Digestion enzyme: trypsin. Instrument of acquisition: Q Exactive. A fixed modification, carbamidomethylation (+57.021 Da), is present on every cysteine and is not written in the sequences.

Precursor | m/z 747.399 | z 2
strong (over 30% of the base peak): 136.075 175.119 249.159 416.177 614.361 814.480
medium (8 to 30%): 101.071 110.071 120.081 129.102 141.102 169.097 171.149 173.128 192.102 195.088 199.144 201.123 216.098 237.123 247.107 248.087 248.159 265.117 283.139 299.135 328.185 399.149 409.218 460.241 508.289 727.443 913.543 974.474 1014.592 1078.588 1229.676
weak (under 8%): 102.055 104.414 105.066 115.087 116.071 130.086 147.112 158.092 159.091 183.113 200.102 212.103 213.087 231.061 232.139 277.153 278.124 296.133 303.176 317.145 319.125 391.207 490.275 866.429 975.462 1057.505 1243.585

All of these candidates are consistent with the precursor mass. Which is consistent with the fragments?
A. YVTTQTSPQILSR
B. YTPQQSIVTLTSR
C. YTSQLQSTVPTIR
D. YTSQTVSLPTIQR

Choice D (YTSQTVSLPTIQR).

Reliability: very strong
Ion assignments: {"immonium Y": 136.075, "y(5)": 614.361, "y(7)": 814.480, "y(1)": 175.119, "y(9)": 1014.592, "y(8)": 913.543, "a(2)": 237.123, "immonium Q": 101.071, "b(2)": 265.117, "y(6)": 727.443, "int TSQ-H2O": 299.135, "b(2)-H2O": 247.107, "y(11)": 1229.676, "y(1)-NH3": 158.092, "int TSQ": 317.145, "y(2)": 303.176}